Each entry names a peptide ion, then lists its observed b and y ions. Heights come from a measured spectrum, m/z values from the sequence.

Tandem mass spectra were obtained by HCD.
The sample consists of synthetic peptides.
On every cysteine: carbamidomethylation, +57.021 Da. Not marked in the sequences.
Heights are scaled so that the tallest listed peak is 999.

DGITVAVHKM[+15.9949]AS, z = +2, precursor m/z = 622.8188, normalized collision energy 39
106.050 | 86 (y1); 173.056 | 390 (b2); 177.087 | 78 (y2); 286.140 | 930 (b3); 324.122 | 246 (y3); 344.676 | 64 (y6++)
380.195 | 141 (y7++); 387.187 | 982 (b4); 397.214 | 13 (b8++); 429.729 | 79 (y8++); 452.217 | 871 (y4); 486.256 | 58 (b5)
557.293 | 84 (b6); 589.276 | 999 (y5); 656.361 | 15 (b7); 688.345 | 239 (y6); 759.382 | 534 (y7); 793.420 | 32 (b8)
858.450 | 230 (y8); 921.515 | 47 (b9); 959.498 | 299 (y9)

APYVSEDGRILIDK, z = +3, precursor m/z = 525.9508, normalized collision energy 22
147.113 | 59 (y1); 169.097 | 197 (b2); 262.140 | 18 (y2); 332.160 | 95 (b3); 407.761 | 458 (y7++); 431.229 | 74 (b4)
465.274 | 24 (y8++); 529.796 | 17 (y9++); 573.312 | 485 (y10++); 622.846 | 453 (y11++); 704.378 | 999 (y12++); 715.370 | 92 (b13++)
752.904 | 151 (y13++); 762.330 | 143 (b7)

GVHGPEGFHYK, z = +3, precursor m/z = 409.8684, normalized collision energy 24
147.113 | 413 (y1); 157.097 | 246 (b2); 224.121 | 183 (y3++); 294.156 | 264 (b3); 297.655 | 160 (y4++); 310.176 | 247 (y2)
326.166 | 336 (y5++); 439.214 | 140 (y7++); 447.235 | 362 (y3); 467.725 | 624 (y8++); 536.254 | 999 (y9++); 594.303 | 143 (y4)
651.325 | 368 (y5); 781.363 | 122 (b8)